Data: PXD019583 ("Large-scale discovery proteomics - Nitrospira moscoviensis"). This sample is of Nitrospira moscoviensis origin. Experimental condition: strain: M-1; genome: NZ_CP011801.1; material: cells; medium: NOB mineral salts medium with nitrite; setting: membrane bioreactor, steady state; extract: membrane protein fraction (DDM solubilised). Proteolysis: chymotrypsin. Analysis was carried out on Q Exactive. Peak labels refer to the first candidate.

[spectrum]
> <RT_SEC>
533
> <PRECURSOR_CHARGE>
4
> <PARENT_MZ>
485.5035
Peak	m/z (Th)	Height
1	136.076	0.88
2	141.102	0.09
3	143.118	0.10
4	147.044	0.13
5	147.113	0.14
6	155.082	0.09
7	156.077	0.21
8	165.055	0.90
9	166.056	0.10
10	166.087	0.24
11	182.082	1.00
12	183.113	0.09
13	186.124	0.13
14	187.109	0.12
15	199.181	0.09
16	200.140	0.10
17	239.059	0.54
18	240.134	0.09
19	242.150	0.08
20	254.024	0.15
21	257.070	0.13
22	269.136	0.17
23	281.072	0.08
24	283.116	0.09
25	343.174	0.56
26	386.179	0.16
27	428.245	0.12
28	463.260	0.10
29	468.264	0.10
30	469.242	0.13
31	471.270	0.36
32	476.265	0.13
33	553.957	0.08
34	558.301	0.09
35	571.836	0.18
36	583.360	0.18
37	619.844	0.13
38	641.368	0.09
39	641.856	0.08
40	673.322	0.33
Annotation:
Y immonium	136.076
y1+	182.082
b3+	343.174
b5+	558.301
b6+	673.322
Proposed peptide: RADSKDGKKGKDSGLDVY - weak
Observed mass: 1937.985 Da